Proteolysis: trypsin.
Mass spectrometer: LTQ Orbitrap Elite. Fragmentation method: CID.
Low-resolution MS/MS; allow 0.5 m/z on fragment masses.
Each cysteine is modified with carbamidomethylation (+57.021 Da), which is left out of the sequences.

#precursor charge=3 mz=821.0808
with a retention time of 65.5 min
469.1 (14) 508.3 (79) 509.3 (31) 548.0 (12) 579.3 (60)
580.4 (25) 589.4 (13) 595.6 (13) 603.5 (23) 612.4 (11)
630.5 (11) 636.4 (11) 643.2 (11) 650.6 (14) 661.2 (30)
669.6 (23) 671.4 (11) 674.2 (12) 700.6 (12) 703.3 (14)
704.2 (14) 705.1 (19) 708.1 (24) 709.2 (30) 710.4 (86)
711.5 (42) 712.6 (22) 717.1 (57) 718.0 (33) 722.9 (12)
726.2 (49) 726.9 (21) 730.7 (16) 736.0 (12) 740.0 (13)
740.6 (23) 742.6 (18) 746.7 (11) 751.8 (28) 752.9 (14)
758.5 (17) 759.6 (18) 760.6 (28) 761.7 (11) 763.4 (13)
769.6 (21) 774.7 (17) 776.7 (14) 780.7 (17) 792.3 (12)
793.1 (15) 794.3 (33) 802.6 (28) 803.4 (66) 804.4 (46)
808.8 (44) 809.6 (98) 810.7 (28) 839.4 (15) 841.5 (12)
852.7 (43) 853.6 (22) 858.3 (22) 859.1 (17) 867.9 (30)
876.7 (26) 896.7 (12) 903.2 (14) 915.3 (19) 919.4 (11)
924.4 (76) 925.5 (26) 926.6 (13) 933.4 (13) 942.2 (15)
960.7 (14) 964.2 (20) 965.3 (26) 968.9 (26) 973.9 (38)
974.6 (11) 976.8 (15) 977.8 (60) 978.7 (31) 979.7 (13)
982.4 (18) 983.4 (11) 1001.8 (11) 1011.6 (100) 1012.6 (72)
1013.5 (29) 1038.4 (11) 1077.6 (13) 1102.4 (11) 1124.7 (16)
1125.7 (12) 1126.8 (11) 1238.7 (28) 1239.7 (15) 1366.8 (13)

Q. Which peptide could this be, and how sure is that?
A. EEEKLESHLQNLSTLMAPTYK - confident

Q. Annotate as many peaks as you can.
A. 508.3 [y4] | 509.3 [y4+i] | 579.3 [y5] | 580.4 [y5+i] | 612.4 [b10(2+) or b5-NH3] | 710.4 [y6] | 711.5 [y6+i] | 726.2 [b12(2+)] | 740.6 [y13(2+)] | 769.6 [b13(2+)] | 808.8 [y14(2+)] | 852.7 [y15(2+)] | 876.7 [b15(2+)] | 924.4 [y8] | 925.5 [y8+i] | 942.2 [b16(2+)] | 973.9 [y17(2+)] | 977.8 [b17(2+)] | 982.4 [b8] | 983.4 [b8+i] | 1011.6 [y9] | 1012.6 [y9+i] | 1124.7 [y10] | 1125.7 [y10+i] | 1366.8 [y12]

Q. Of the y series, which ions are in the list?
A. y4, y5, y6, y8, y9, y10, y12, y13, y14, y15 and y17.

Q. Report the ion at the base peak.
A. The peak at m/z 1011.6 belongs to y9, i.e. the last 9 residues (STLMAPTYK), charge 1+.

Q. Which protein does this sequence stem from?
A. Methylcytosine dioxygenase TET2 (TET2, Q6N021), residues 1318 to 1338.